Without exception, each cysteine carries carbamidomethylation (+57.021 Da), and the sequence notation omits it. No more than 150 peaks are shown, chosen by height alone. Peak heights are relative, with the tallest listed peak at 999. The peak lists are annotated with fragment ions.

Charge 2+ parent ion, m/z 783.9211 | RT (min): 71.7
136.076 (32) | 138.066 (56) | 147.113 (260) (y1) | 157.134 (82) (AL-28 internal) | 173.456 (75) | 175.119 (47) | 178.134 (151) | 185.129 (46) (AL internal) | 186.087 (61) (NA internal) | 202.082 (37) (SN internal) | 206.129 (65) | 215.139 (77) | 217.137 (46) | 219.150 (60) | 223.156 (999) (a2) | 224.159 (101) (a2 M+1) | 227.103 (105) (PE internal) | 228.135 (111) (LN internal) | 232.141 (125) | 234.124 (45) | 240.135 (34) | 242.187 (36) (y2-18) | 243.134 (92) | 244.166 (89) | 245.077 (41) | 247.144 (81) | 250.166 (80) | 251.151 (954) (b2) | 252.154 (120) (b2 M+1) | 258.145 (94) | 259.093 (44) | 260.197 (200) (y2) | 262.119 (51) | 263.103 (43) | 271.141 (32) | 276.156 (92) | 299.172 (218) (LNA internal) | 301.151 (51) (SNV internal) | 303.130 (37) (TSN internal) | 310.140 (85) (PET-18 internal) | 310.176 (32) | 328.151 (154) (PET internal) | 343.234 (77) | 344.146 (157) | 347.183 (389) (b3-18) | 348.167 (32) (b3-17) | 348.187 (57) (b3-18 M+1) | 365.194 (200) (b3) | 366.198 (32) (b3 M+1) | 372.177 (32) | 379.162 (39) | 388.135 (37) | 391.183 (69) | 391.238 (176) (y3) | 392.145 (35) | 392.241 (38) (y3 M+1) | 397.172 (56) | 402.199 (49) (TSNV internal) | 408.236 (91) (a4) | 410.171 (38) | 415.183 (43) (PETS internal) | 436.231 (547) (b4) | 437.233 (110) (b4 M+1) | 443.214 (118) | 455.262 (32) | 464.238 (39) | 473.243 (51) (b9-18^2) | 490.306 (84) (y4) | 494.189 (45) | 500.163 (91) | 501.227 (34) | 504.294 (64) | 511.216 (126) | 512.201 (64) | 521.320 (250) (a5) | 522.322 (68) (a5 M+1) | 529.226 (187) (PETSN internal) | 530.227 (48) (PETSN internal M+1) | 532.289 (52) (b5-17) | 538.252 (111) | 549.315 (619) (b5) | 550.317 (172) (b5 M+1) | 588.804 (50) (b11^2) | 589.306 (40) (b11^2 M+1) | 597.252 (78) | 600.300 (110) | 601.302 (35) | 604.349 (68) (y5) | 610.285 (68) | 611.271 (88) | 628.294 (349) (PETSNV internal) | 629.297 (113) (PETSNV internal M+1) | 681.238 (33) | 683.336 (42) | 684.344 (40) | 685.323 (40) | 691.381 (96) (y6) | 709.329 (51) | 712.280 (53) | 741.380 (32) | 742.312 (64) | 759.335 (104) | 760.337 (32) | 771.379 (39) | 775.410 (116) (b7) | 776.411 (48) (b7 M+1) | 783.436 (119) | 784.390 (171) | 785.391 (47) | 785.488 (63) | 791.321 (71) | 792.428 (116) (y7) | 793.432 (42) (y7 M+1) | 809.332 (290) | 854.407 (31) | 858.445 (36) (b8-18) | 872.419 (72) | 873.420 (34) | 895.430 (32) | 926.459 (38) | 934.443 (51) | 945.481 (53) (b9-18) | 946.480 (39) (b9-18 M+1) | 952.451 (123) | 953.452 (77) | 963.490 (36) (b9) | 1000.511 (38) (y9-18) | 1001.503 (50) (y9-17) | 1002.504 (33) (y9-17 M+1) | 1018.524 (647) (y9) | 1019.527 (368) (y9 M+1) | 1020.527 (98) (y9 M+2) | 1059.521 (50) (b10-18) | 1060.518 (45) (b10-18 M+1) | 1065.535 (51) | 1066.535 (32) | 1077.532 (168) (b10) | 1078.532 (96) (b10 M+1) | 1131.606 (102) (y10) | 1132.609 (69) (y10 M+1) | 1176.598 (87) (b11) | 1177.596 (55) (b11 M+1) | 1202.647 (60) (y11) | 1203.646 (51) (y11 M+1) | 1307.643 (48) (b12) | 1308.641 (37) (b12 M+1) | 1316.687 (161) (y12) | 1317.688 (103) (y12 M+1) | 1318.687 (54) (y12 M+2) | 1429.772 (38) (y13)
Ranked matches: {"HLNALPETSNVMLK": 0.99}
PTMs: none; Monoisotopic mass: 1565.8236 Da; Precursor mass error: +2.6 ppm; Matched intensity: 68%; Bond coverage: 12 of 13; From protein: Fructose-bisphosphate aldolase class 1 (fda, Q8RGH3); Position in protein: 200-213; Neutral mass: 1565.828 Da

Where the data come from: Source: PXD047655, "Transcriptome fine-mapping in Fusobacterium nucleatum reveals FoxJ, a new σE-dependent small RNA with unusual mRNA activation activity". The biological material was derived from Fusobacterium nucleatum subsp. nucleatum ATCC 23726. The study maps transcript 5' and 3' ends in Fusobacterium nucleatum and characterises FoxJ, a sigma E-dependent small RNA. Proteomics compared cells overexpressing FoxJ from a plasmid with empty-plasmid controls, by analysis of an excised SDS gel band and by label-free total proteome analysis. Gel band excision with in-gel trypsin digestion, or reduction/alkylation, acetone precipitation, Lys-C/trypsin digestion of total protein; nanoLC-MS/MS on Orbitrap Fusion ETD with EASY-nLC 1000; MaxQuant label-free quantification. Recorded for this sample: strain: ATCC 23726; material: cells; genome: NZ_CP028109.1. Digestion protease: trypsin. MS instrument: Orbitrap Fusion | fragmentation: HCD.